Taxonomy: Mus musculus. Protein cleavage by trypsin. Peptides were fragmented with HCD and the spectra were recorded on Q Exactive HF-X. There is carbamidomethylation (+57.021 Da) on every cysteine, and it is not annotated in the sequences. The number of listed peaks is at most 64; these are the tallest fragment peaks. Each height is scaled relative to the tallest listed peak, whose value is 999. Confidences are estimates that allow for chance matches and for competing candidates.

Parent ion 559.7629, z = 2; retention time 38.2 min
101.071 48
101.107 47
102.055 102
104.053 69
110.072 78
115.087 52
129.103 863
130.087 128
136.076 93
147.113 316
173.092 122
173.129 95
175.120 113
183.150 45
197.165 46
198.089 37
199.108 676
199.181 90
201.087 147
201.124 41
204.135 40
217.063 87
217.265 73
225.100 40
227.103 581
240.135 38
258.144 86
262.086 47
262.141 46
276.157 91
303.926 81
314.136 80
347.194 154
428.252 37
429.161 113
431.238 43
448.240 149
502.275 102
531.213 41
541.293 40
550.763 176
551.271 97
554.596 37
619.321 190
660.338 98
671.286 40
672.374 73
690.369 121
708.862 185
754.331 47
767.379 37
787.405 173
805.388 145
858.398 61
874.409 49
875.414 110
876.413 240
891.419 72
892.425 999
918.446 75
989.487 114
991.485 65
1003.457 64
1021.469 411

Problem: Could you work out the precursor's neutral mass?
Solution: In daltons, 1117.511, from (m/z − 1.00728) × 2.

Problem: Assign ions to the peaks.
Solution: y1 147.11, y2 276.16, y3 347.19, y4 448.24, y6 690.37, y7 805.39, y8 892.43, y9 1021.47, b2 227.10, b3 314.14, b4 429.16, b6 671.29, y1-H2O 129.10, y1-NH3 130.09, y2-H2O 258.14, y8-H2O 874.41, y9-H2O 1003.46, b7-H2O 754.33, a2 199.11, p-H2O^2 550.76, internal TA 173.09, internal AE 201.09, imm(K) 101.11, imm(E) 102.06

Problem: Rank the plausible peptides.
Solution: PESDELTAEK (almost certain)

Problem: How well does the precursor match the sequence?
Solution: Theory gives m/z 559.7642; the error is then -2.4 ppm.